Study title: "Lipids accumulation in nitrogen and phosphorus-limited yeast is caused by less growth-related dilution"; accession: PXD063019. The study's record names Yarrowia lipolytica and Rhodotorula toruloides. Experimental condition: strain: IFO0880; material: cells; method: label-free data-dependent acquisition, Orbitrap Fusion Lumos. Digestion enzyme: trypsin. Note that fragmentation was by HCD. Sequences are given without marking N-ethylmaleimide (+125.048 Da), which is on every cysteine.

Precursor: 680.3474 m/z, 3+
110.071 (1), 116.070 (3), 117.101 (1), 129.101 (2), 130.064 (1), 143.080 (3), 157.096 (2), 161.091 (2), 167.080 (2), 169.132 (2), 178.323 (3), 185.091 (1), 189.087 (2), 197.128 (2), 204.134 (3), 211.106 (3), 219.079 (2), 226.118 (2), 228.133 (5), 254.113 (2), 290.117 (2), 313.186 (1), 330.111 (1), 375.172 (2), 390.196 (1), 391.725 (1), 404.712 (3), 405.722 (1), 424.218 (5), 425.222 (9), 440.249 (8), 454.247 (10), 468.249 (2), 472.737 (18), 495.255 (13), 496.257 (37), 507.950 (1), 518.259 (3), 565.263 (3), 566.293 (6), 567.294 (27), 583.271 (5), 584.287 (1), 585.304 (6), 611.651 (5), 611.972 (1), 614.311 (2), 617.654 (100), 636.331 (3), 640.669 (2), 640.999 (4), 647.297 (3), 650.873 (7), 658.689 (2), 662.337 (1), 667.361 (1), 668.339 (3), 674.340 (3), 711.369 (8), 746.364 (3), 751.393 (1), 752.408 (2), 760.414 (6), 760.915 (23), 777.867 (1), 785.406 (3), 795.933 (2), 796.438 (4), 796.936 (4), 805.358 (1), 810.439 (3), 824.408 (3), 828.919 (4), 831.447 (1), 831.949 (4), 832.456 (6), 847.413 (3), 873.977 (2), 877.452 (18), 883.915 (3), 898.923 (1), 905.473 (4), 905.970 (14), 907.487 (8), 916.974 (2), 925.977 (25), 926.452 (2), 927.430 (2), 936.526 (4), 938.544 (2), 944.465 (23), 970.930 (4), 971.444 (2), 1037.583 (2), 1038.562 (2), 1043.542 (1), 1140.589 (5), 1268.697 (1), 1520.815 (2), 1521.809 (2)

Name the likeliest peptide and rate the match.
  STPPSSVDKPVPTVEQGEGK - near certain, 99%

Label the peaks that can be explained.
129.101 = y1-H2O | 161.091 = a2 | 189.087 = b2 | 204.134 = y2 | 390.196 = y4 | 424.218 = y8^2 | 440.249 = VDKP internal | 472.737 = y9^2 | 518.259 = y5 | 583.271 = PPSSVD internal | 585.304 = y17^3 | 614.311 = PSSVDK internal | 617.654 = y18^3 | 647.297 = y6 | 674.340 = parent-H2O^3 | 746.364 = y7 | 785.406 = y15^2 | 828.919 = y16^2 | 847.413 = y8 | 877.452 = y17^2 | 916.974 = y18-H2O^2 | 925.977 = y18^2 | 926.452 = y9-H2O | 927.430 = y9-NH3 | 944.465 = y9 | 1043.542 = y10 | 1140.589 = y11 | 1268.697 = y12